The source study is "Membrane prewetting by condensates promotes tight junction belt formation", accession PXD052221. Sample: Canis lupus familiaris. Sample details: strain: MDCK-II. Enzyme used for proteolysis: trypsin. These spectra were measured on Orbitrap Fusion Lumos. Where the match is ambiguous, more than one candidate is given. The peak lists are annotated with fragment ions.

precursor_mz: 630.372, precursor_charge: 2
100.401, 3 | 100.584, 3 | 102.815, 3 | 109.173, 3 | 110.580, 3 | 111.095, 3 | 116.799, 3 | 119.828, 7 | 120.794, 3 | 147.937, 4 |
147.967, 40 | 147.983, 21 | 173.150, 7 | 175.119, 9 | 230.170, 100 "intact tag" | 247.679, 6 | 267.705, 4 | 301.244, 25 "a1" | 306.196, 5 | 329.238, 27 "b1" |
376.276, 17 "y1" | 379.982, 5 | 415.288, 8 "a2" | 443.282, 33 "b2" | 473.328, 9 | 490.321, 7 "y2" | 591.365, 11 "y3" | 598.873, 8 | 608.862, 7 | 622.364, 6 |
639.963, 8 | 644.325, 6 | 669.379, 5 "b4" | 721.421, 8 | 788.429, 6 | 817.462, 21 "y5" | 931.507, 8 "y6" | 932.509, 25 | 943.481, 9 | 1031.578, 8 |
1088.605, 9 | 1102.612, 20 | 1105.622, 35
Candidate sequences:
1) [TMT6plex]-VNPETNK[TMT6plex] (0.98)
Calculated monoisotopic mass: 1258.7287 Da
Backbone bonds with an ion: 5 of 6
Measured neutral mass: 1258.729 Da